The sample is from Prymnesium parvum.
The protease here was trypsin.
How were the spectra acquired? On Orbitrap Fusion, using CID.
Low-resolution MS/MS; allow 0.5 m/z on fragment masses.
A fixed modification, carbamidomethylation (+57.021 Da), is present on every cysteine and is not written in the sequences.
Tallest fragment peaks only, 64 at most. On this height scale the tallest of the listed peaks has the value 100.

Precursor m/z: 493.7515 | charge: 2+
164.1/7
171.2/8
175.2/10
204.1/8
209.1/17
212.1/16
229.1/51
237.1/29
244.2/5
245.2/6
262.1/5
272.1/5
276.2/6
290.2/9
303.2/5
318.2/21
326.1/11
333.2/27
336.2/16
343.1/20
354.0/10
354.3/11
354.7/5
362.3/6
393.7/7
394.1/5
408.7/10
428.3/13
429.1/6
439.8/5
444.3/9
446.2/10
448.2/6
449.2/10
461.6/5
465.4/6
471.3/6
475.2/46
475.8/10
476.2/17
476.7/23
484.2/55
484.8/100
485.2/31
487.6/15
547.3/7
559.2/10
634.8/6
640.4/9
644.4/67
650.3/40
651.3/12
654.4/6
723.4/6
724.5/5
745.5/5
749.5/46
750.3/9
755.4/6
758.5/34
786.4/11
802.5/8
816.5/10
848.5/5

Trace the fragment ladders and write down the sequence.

The neutral mass calculated from the precursor m/z 493.7515 and charge 2+ is 985.488 Da.

y-ion ladder, read starting at the C-terminus, from H2O plus a proton (19.018):
y1 175.2: +156.2 = R
y2 276.2: +101.0 = T
y3 333.2: +57.0 = G
y4 446.2: +113.0 = L/I
y5 547.3: +101.1 = T
y6 644.4: +97.1 = P
y7 758.5: +114.1 = N
Between the last y ion and the whole peptide (MH+): 228.0 = possibly D + L/I, or E + V, or M + P, or N + N

b ions: N-terminus first, starting mass one proton (1.007):
b2 229.1: +228.1 = possibly D + L/I, or E + V, or M + P, or N + N
b3 343.1: +114.0 = N
b? 654.4: +311.3 = an open gap
What is left from the last b ion to MH+ less water: 314.1 = possibly K/Q + W

Together the steps give {228.1}NPTLGTR, with each open stretch written as its mass. Read L as L or I.

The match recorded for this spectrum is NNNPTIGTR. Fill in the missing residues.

NN accounts for the 228.1 gap (calc. 228.086).
Peptide mass: 985.494 Da (calculated).

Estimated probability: 99%
Fragment assignments: y1+ = 175.2, b2-NH3+ = 212.1, b2+ = 229.1, y2+ = 276.2, b3-NH3+ = 326.1, y3+ = 333.2, b3+ = 343.1, y4+ = 446.2, prec-H2O++ = 484.8, y5+ = 547.3, y6+ = 644.4, b6+ = 654.4, y7+ = 758.5